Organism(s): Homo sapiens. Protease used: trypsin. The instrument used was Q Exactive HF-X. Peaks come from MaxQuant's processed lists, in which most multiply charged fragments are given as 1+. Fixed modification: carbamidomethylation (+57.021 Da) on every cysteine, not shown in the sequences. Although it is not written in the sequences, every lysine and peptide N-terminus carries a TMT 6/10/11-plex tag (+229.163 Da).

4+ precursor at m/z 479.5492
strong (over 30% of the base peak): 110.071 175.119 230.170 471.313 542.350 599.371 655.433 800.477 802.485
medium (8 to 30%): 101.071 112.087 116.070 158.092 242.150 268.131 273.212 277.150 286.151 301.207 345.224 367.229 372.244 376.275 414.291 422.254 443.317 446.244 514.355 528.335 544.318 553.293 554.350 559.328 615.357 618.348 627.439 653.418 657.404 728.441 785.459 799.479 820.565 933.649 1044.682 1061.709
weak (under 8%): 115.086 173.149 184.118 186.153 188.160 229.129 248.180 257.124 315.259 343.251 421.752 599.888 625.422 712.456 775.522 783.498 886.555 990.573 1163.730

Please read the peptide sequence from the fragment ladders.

The precursor m/z of 479.5492 at charge 4+ translates to a neutral mass of 1914.168 Da.

y ladder from the C-terminus, baseline water + proton = 19.018:
y1 376.275: +357.257 = K(+229.16)
y3 820.565: +444.290 = a gap, perhaps K(+229.16) + S
y4 933.649: +113.084 = L/I
y5 1061.709: +128.060 = Q
Difference between MH+ and the last y ion: 853.47 = an unresolved gap

Start at 1.007 (a proton) and follow the b series from the N-terminus:
b1 301.207: +300.200 = A with the terminal +229.16
b2 372.244: +71.037 = A
b3 471.313: +99.069 = V
b4 618.348: +147.035 = M(+15.99)

The complement of y 1061.709 lies 236.13 from b 618.348: a gap, perhaps H + V

Combined: AAVM[Oxidation]<236.13>QL<444.290>K. These steps give only the mass of each gap. Any L could be I.

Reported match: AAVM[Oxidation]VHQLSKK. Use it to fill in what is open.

236.13: VH, 236.127 by calculation
444.290: SK[TMT6plex], 444.290 by calculation
The peptide's calculated mass is 1914.169 Da.

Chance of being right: 99%
Annotation: Imm-H at 110.071; whole tag at 230.170; b3 at 471.313; b1 at 301.207; y10-NH3++ at 799.479; b4-CH4SO at 554.350; y5 at 1061.709; y4 at 933.649; b2 at 372.244; a1 at 273.212; y1 at 376.275; Imm-Q at 101.071; y3 at 820.565; a3 at 443.317; b4 at 618.348; b5-CH4SO at 653.418; y5-NH3 at 1044.682; y6++ at 599.888